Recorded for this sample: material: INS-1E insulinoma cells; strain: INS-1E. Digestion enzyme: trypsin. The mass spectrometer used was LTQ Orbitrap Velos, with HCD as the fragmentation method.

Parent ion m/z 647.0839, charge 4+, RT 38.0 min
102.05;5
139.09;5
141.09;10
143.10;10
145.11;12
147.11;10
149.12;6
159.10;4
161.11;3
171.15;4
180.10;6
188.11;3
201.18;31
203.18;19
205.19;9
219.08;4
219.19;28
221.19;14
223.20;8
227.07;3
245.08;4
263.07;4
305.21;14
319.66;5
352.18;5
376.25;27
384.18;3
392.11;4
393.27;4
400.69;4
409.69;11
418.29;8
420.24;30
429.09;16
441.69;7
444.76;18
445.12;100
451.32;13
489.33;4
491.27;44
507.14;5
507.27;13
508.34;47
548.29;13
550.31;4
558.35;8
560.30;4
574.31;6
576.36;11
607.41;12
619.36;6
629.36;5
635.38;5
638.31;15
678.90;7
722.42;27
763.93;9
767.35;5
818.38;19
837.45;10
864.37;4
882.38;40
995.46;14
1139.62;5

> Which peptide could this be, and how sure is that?
[iTRAQ8plex]-ADM[Oxidation]EDLM[Oxidation]SSK[iTRAQ8plex]DDVGK[iTRAQ8plex]
How sure: 0.99

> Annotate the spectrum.
451.32 (y1 +K[iTRAQ8plex]) | 508.34 (y2 +G) | 607.41 (y3 +V) | 837.45 (y5 +DD) | 635.38 (y6^2+ +K[iTRAQ8plex]) | 678.90 (y7^2+ +S) | 376.25 (b1 +[iTRAQ8plex]-A) | 491.27 (b2 +D) | 638.31 (b3 +M[Oxidation]) | 767.35 (b4 +E) | 882.38 (b5 +D) | 995.46 (b6 +L) | 574.31 (b3-64) | 818.38 (b5-64) | 864.37 (b5-18) | 392.11 (DM[Oxidation]E internal) | 507.14 (DM[Oxidation]ED internal) | 102.05 (imm(E)) | 305.21 (whole tag)

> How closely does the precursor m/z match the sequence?
The computed m/z is 647.0855; the error is therefore -2.5 ppm.